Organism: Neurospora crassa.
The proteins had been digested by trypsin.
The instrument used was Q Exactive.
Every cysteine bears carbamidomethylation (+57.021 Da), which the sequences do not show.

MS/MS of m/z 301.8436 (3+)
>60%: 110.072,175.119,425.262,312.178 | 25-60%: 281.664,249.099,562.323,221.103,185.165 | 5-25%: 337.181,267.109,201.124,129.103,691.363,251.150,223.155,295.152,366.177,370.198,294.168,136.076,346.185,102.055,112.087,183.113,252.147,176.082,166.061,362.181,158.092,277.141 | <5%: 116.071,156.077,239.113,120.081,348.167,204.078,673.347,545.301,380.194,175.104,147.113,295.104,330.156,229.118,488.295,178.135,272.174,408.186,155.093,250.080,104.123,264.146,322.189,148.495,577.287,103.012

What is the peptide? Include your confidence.
LHEVIHR
P(correct): 85%
Runners-up: -

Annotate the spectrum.
102.055 immonium E | 110.072 immonium H | 112.087 immonium R-NH3 | 158.092 y1-NH3 | 175.119 y1 | 201.124 internal EV-CO | 223.155 a2 | 229.118 internal EV | 239.113 internal HE-CO | 249.099 internal HE-H2O | 251.150 b2 | 267.109 internal HE | 294.168 y2-H2O | 295.152 y2-NH3 | 312.178 y2 | 348.167 internal HEV-H2O | 362.181 b3-H2O | 366.177 internal HEV | 380.194 b3 | 425.262 y3

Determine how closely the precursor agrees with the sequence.
m/z (calc) = 301.8435; error = +0.4 ppm.

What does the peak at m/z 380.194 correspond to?
m/z 380.194 is labelled b3, which refers to the first 3 residues (LHE), charge 1+.

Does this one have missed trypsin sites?
Missed cleavages: none.

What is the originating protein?
BEAK-2 (bek-2, Q7S6B3), residues 714 to 720.